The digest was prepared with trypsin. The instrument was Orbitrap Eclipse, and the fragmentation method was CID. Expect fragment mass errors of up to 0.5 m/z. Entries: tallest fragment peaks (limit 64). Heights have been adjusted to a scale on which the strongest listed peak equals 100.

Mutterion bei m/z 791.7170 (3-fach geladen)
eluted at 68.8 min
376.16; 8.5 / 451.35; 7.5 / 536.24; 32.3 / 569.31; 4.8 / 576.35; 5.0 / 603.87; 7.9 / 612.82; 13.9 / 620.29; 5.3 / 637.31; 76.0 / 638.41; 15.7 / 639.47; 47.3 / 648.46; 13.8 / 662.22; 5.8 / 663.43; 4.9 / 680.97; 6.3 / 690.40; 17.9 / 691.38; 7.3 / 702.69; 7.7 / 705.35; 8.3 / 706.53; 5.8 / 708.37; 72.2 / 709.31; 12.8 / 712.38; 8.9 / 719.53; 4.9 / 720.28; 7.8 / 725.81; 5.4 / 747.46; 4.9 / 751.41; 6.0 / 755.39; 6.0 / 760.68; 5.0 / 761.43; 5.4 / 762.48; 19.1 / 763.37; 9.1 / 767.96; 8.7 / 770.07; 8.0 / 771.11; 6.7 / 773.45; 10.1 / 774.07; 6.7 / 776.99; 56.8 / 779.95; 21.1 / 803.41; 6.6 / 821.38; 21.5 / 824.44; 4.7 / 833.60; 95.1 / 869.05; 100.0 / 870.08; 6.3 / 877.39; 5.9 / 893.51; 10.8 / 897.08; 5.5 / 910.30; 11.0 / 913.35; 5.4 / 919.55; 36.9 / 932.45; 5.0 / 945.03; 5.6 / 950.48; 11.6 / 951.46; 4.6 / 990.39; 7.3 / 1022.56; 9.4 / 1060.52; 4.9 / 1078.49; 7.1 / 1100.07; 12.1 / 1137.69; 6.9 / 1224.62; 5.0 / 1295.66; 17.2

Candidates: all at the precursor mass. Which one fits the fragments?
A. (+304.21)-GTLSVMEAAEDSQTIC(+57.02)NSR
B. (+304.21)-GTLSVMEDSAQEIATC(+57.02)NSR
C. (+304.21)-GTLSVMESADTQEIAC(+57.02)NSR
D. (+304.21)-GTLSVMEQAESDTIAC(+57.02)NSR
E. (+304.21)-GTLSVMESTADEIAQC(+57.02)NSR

(B)

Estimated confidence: 0.99
Peak annotations: 869.05 -> b14²⁺ | 833.60 -> b13²⁺ | 637.31 -> y5 | 708.37 -> y6 | 776.99 -> b12²⁺ | 639.47 -> b10-H2O²⁺ | 919.55 -> b15²⁺ | 536.24 -> y4 | 821.38 -> y7 | 762.48 -> b5 | 690.40 -> y6-H2O | 1295.66 -> b10 | 638.41 -> y5+i | 612.82 -> b9²⁺ | 648.46 -> b10²⁺ | 709.31 -> y6+i | 1100.07 -> b18²⁺ | 950.48 -> y8 | 893.51 -> b6 | 1022.56 -> b7 | 763.37 -> b5+i | 712.38 -> b11²⁺ | 767.96 -> b12-H2O²⁺ | 376.16 -> y3 | 603.87 -> b9-H2O²⁺ | 1078.49 -> y9 | 1137.69 -> b8 | 803.41 -> y7-H2O | 620.29 -> y5-NH3 | 576.35 -> b3 | 932.45 -> y8-H2O | 1224.62 -> b9 | 1060.52 -> y9-H2O | 824.44 -> b13-H2O²⁺ | 951.46 -> y8+i